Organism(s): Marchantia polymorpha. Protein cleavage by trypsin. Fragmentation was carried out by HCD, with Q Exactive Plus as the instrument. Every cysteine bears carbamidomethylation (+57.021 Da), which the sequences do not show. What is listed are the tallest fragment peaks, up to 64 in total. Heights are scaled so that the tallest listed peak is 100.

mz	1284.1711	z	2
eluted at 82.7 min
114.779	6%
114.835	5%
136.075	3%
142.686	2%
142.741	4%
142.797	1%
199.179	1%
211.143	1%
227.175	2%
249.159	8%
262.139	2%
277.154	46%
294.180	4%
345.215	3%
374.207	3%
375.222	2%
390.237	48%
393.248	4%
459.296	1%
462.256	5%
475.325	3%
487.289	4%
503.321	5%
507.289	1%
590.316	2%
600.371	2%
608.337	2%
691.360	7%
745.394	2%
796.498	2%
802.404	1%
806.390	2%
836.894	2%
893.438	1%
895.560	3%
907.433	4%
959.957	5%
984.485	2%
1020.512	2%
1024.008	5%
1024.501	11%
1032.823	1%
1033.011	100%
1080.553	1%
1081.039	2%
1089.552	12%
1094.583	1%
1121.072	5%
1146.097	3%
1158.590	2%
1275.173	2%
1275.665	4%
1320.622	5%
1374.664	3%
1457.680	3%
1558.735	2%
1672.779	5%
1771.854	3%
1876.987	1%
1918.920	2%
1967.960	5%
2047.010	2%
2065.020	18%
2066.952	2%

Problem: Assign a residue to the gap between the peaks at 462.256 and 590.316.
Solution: Peak-to-peak difference 128.060; matches glutamine (Q), residue mass 128.059.

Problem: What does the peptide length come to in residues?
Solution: Residue count: 23.

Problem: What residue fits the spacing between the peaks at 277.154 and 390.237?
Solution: A difference of 113.083 is observed; it matches leucine or isoleucine (L/I), residue mass 113.084.

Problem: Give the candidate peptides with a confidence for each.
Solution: LYILPPVVNTHGNEITDTQSLDK
Match probability: 99%

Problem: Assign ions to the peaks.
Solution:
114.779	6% unknown
114.835	5% unknown
136.075	3% immonium Y
142.686	2% unknown
142.741	4% unknown
142.797	1% unknown
199.179	1% internal-IL-CO
211.143	1% internal-LP
227.175	2% internal-IL
249.159	8% a2
262.139	2% y2
277.154	46% b2
294.180	4% internal-PPV
345.215	3% unknown
374.207	3% unknown
375.222	2% y3
390.237	48% b3
393.248	4% internal-PPVV
459.296	1% unknown
462.256	5% y4
475.325	3% a4
487.289	4% internal-YILP
503.321	5% b4
507.289	1% internal-PPVVN
590.316	2% y5
600.371	2% b5
608.337	2% internal-PPVVNT
691.360	7% y6
745.394	2% unknown
796.498	2% b7
802.404	1% unknown
806.390	2% y7
836.894	2% y15^2
893.438	1% unknown
895.560	3% b8
907.433	4% y8
959.957	5% unknown
984.485	2% y18^2
1020.512	2% y9
1024.008	5% y19-H2O^2
1024.501	11% y19-NH3^2
1032.823	1% unknown
1033.011	100% y19^2
1080.553	1% y20-H2O^2
1081.039	2% y20-NH3^2
1089.552	12% y20^2
1094.583	1% unknown
1121.072	5% unknown
1146.097	3% y21^2
1158.590	2% unknown
1275.173	2% precursor-H2O^2
1275.665	4% precursor-NH3^2
1320.622	5% y12
1374.664	3% unknown
1457.680	3% y13
1558.735	2% y14
1672.779	5% y15
1771.854	3% y16
1876.987	1% b17
1918.920	2% unknown
1967.960	5% y18
2047.010	2% y19-H2O
2065.020	18% y19
2066.952	2% unknown

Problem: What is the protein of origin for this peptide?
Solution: Uncharacterized protein (AXG93_4620s2180, A0A176VYD1), residues 222 to 244; it is shared, with other genes numbering 1.

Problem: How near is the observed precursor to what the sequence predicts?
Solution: Error in ppm: -0.1 (calculated m/z 1284.1712).

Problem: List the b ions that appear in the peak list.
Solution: b2, b3, b4, b5, b7, b8 and b17.